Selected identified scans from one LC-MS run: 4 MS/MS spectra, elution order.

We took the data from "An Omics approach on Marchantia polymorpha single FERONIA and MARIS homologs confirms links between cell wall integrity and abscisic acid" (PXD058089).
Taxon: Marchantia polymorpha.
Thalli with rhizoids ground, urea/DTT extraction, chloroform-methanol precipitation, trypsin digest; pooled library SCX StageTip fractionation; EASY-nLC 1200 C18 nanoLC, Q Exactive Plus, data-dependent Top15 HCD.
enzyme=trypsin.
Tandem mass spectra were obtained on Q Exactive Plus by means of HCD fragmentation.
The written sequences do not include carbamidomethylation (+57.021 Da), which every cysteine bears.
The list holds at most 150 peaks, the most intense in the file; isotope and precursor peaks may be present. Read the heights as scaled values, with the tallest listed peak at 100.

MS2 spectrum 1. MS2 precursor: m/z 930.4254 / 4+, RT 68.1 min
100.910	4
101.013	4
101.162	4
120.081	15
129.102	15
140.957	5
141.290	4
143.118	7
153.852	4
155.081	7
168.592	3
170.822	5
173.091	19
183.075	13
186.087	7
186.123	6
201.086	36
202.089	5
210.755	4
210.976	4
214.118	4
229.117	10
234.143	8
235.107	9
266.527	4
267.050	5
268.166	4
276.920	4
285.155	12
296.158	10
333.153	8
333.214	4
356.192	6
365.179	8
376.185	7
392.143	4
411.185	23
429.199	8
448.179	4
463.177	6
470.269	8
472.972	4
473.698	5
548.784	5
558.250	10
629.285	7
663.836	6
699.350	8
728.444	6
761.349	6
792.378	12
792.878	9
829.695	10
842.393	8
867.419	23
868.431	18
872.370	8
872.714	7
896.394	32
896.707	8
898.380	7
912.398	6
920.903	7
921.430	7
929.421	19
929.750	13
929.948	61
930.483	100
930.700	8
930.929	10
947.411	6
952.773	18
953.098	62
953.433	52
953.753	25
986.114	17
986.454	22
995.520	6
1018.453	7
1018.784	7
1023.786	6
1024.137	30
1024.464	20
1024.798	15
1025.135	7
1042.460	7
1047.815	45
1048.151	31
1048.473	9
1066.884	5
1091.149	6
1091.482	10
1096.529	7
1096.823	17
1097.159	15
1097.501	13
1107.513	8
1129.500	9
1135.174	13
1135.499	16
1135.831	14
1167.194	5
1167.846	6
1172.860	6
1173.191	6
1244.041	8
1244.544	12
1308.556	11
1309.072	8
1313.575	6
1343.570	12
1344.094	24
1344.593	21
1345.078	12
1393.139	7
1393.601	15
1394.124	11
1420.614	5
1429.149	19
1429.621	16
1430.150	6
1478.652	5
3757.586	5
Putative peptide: EALDFANVAVAEGTDDREN(deam)DGEATETKPNGEHVSK isolated at M+2 - 90%
PTMs: deamidation on N19 | Formula: C153H238N44O64 | Intensity explained: 60% | Bonds covered: 21 of 34 | Neutral mass: 3717.672 Da (M+2 peak)
Fragment annotation:
mz,ion
120.081,Imm-F
129.102,y1-H2O+
173.091,a2+
183.075,b2-H2O+
186.087,AN internal
186.123,NV-CO internal
201.086,b2+
202.089,b2+ isotope
214.118,NV internal
229.117,LD internal
234.143,y2+
285.155,ANV internal
296.158,b3-H2O+
333.153,FAN internal
333.214,y3+
356.192,ANVA internal
376.185,LDF internal
411.185,b4-H2O+
429.199,b4+
448.179,DFAN internal
470.269,y4+
548.784,y10++
558.250,b5-H2O+
629.285,b6-H2O+
663.836,y12++
699.350,y13++
761.349,b7+
792.378,y15++
792.878,y15++ isotope
829.695,y23+++
842.393,b8-H2O+
867.419,y8+
896.394,y25+++
953.098,y27+++
953.433,y27+++ isotope
986.114,y28+++
986.454,y28+++ isotope
995.520,y9+
1024.137,y29+++
1024.464,y29+++ isotope
1024.798,y29+++ 2nd isotope
1025.135,y29+++ 3rd isotope
1047.815,y30+++
1048.151,y30+++ isotope
1096.823,y31+++
1097.159,y31+++ isotope
1097.501,y31+++ 2nd isotope
1107.513,y20++
1135.174,y32+++
1135.499,y32+++ isotope
1135.831,y32+++ 2nd isotope
1172.860,y33+++
1173.191,y33+++ isotope
1244.041,y23++
1244.544,y23++ isotope
1308.556,y24++
1344.094,y25++
1344.593,y25++ isotope
1393.601,y26++
1420.614,y27-NH3++
1429.149,y27++
1478.652,y28++

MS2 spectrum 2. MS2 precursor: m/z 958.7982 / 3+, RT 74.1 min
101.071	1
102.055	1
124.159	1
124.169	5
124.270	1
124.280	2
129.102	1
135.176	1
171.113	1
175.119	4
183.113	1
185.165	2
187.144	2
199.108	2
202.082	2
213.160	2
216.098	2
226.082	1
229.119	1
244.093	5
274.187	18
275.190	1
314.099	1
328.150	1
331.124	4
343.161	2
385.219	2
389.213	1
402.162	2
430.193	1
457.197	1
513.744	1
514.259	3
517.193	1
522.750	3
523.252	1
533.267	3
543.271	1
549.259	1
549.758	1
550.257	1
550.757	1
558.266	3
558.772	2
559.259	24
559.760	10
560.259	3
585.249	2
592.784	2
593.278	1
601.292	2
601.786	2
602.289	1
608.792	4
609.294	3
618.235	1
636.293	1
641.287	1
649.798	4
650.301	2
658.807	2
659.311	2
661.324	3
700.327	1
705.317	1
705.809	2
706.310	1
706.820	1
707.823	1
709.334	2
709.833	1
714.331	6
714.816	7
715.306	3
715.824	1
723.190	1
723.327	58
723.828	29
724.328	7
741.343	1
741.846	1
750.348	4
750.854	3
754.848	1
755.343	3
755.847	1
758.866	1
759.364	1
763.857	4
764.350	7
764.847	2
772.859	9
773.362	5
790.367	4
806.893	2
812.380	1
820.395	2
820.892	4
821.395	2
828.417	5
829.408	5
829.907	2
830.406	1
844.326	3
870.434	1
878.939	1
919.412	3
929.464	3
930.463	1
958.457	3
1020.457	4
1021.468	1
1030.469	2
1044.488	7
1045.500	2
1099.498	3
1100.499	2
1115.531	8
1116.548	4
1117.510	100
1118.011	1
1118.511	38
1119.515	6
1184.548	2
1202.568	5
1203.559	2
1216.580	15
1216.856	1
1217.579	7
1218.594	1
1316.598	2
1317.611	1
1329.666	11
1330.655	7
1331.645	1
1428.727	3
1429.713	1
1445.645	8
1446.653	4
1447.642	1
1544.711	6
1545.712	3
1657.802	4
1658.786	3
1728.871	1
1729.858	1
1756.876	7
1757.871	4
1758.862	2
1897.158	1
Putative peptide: RLDESLNTDASNEVLVPTEEQGSDVR isolated at M+1 - 99%
PTMs: none | Formula: C117H193N35O49 | Intensity explained: 86% | Bonds covered: 21 of 25 | Neutral mass: 2873.373 Da (M+1 peak)
Fragment annotation:
mz,ion
101.071,Imm-Q
102.055,Imm-E
171.113,PT-CO internal
175.119,y1+
185.165,VL-CO internal
199.108,PT internal
202.082,SN internal
213.160,VL internal
216.098,NT internal
226.082,NE-H2O internal
229.119,LD internal
244.093,NE internal
274.187,y2+
275.190,y2+ isotope
328.150,PTE internal
331.124,NTD internal
343.161,NEV internal
385.219,b3+
389.213,y3+
402.162,NTDA internal
430.193,SNEV internal
513.744,b9-H2O++
514.259,b4+
522.750,b9++
523.252,b9++ isotope
533.267,y5+
549.259,b10-H2O++
549.758,b10-NH3++
550.257,y10-H2O++
550.757,y10-H2O++ isotope
558.266,b10++
558.772,b10++ isotope
559.259,y10++
559.760,y10++ isotope
560.259,y10++ 2nd isotope
585.249,PTEEQ internal
592.784,b11-H2O++
593.278,b11-NH3++
601.292,b5+
601.786,b11++
602.289,b11++ isotope
608.792,y11++
609.294,y11++ isotope
649.798,b12-H2O++
650.301,b12-H2O++ isotope
658.807,b12++
659.311,b12++ isotope
661.324,y6+
714.816,b13-NH3++
723.327,b13++
723.828,b13++ isotope
724.328,b13++ 2nd isotope
763.857,b14-H2O++
764.350,b14-NH3++
764.847,b14-NH3++ isotope
772.859,b14++
773.362,b14++ isotope
790.367,y7+
820.395,b15-H2O++
820.892,b15-NH3++
821.395,b15-NH3++ isotope
828.417,b7+
829.408,b15++
829.907,b15++ isotope
830.406,b15++ 2nd isotope
870.434,b16-NH3++
878.939,b16++
919.412,y8+
929.464,b8+
930.463,b8+ isotope
958.457,parent+++
1020.457,y9+
1021.468,y9+ isotope
1044.488,b9+
1045.500,b9+ isotope
1099.498,y10-H2O+
1100.499,y10-H2O+ isotope
1115.531,b10+
1117.510,y10+
1118.511,y10+ isotope
1119.515,y10+ 2nd isotope
1184.548,b11-H2O+
1202.568,b11+
1216.580,y11+
1217.579,y11+ isotope
1316.598,b12+
1317.611,b12+ isotope
1329.666,y12+
1428.727,y13+
1445.645,b13+
1446.653,b13+ isotope
1544.711,b14+
1545.712,b14+ isotope
1657.802,b15+
1728.871,a16+
1756.876,b16+
1757.871,b16+ isotope
1758.862,b16+ 2nd isotope

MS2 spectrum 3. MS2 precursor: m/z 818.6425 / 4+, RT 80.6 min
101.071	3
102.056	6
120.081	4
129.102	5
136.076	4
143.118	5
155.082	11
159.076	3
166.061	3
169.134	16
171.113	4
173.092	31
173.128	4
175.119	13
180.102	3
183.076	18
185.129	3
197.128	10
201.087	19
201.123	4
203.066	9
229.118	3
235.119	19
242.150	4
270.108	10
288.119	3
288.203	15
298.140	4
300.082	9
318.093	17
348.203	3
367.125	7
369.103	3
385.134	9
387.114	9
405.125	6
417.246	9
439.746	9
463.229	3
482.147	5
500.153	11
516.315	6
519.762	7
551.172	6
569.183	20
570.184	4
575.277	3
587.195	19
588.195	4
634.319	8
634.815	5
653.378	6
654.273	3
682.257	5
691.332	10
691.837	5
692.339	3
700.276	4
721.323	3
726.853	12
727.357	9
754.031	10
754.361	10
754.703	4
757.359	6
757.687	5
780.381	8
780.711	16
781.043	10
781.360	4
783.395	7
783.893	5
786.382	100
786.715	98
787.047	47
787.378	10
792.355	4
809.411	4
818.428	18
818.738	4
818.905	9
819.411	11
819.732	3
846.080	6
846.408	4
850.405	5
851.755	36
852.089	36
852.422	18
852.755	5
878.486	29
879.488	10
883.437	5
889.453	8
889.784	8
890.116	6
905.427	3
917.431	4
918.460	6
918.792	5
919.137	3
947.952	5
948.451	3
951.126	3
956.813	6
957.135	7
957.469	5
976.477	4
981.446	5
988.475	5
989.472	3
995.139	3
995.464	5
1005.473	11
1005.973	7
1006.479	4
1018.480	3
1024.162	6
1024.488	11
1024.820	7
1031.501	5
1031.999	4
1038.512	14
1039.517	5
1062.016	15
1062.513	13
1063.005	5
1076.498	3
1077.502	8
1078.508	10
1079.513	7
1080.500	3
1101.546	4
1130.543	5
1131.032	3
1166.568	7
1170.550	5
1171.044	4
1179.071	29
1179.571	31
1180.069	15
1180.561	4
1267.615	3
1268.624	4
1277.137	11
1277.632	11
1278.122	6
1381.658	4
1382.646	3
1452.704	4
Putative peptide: EASDDSLPVPHLDEEALANTQCPQHVELR isolated at M+1 - 99%
PTMs: only the fixed ones | Formula: C137H216N40O51S | Intensity explained: 75% | Bonds covered: 24 of 28 | Neutral mass: 3270.541 Da (M+1 peak)
Fragment annotation:
mz,ion
101.071,Imm-Q
102.056,a1+
159.076,AS internal
169.134,PV-CO internal
173.092,a2+
173.128,SL-CO internal
175.119,y1+
183.076,b2-H2O+
185.129,AL internal
197.128,PV internal
201.087,b2+
201.123,SL internal
203.066,SD internal
229.118,LD internal
235.119,PH internal
270.108,b3-H2O+
288.119,b3+
288.203,y2+
300.082,SDD-H2O internal
318.093,SDD internal
348.203,PHL internal
385.134,b4-H2O+
405.125,SDDS internal
417.246,y3+
439.746,y7++
463.229,PHLD internal
516.315,y4+
519.762,y8++
575.277,y9-NH3++
587.195,b6-H2O+
588.195,b6-H2O+ isotope
634.319,y10++
634.815,y10++ isotope
653.378,y5+
691.332,y11++
691.837,y11++ isotope
692.339,y11++ 2nd isotope
700.276,b7-H2O+
726.853,y12++
727.357,y12++ isotope
754.031,y19+++
754.361,y19+++ isotope
783.395,y13++
783.893,y13++ isotope
786.382,y20+++
786.715,y20+++ isotope
787.047,y20+++ 2nd isotope
787.378,y20+++ 3rd isotope
851.755,y22+++
852.089,y22+++ isotope
852.422,y22+++ 2nd isotope
852.755,y22+++ 3rd isotope
878.486,y7+
879.488,y7+ isotope
883.437,y15++
889.453,y23+++
889.784,y23+++ isotope
890.116,y23+++ 2nd isotope
918.460,y24+++
918.792,y24+++ isotope
947.952,y16++
948.451,y16++ isotope
956.813,y25+++
995.139,y26+++
995.464,y26+++ isotope
1005.473,y17++
1005.973,y17++ isotope
1006.479,y17++ 2nd isotope
1024.162,y27+++
1024.488,y27+++ isotope
1024.820,y27+++ 2nd isotope
1038.512,y8+
1039.517,y8+ isotope
1062.016,y18++
1062.513,y18++ isotope
1130.543,y19++
1166.568,y9+
1170.550,y20-NH3++
1171.044,y20-NH3++ isotope
1179.071,y20++
1179.571,y20++ isotope
1180.069,y20++ 2nd isotope
1180.561,y20++ 3rd isotope
1267.615,y10+
1268.624,y22-NH3++
1277.137,y22++
1277.632,y22++ isotope
1381.658,y11+
1452.704,y12+

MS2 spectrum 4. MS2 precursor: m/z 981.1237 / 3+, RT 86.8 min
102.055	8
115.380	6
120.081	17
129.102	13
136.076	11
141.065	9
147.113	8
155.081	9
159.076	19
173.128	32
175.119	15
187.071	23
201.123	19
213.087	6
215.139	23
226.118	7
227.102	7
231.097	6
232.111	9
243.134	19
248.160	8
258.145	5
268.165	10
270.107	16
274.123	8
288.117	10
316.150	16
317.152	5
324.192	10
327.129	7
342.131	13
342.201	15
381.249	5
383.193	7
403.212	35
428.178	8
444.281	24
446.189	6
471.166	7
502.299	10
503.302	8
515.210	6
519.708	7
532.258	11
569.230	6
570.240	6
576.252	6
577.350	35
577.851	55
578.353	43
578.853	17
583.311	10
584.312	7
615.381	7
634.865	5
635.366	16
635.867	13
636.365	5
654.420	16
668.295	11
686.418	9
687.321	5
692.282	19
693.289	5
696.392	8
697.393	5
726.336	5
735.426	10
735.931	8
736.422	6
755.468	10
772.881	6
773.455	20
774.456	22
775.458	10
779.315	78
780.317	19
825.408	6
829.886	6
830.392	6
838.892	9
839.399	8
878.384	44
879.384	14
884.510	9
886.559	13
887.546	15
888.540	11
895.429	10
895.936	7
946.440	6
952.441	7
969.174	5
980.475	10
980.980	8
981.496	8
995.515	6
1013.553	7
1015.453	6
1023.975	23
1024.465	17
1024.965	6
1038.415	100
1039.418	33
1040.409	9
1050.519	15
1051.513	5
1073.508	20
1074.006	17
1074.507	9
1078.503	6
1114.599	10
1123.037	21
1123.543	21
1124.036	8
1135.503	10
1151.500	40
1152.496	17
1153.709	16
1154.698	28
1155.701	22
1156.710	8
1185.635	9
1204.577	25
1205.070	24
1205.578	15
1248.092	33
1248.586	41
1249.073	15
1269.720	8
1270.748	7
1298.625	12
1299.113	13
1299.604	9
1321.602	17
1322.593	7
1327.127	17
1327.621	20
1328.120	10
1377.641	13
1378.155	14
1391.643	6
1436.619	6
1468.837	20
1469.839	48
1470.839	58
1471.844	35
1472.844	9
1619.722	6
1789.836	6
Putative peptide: GETGTSYVVRPEDIDGLLCVSCEPMR isolated at M+1 - 99%
PTMs: only the fixed ones | Formula: C122H198N34O44S3 | Intensity explained: 48% | Bonds covered: 21 of 25 | Neutral mass: 2940.349 Da (M+1 peak)
Fragment annotation:
mz,ion
102.055,Imm-E
136.076,Imm-Y
159.076,a2+
175.119,y1+
187.071,b2+
213.087,ET-H2O internal
227.102,PE internal
231.097,ET internal
270.107,b3-H2O+
274.123,LC internal
288.117,b3+
327.129,b4-H2O+
342.131,PED internal
403.212,y3+
428.178,b5-H2O+
446.189,b5+
515.210,b6-H2O+
519.708,y8++
532.258,y4+
570.240,PEDID internal
576.252,y9++
687.321,b13-H2O++
692.282,y5+
693.289,y5+ isotope
779.315,y6+
780.317,y6+ isotope
829.886,b16-H2O++
830.392,b16-H2O++ isotope
838.892,b16++
839.399,b16++ isotope
878.384,y7+
879.384,y7+ isotope
895.429,b17++
895.936,b17++ isotope
1015.453,y17-NH3++
1023.975,y17++
1038.415,y8+
1039.418,y8+ isotope
1050.519,b10+
1051.513,b10+ isotope
1073.508,y18++
1074.006,y18++ isotope
1074.507,y18++ 2nd isotope
1123.037,y19++
1123.543,y19++ isotope
1124.036,y19++ 2nd isotope
1151.500,y9+
1152.496,y9+ isotope
1204.577,y20++
1205.070,y20++ isotope
1205.578,y20++ 2nd isotope
1248.092,y21++
1248.586,y21++ isotope
1298.625,y22++
1321.602,y11+
1327.127,y23++
1327.621,y23++ isotope
1328.120,y23++ 2nd isotope
1377.641,y24++
1378.155,y24++ isotope
1391.643,b13+
1436.619,y12+
1789.836,b17+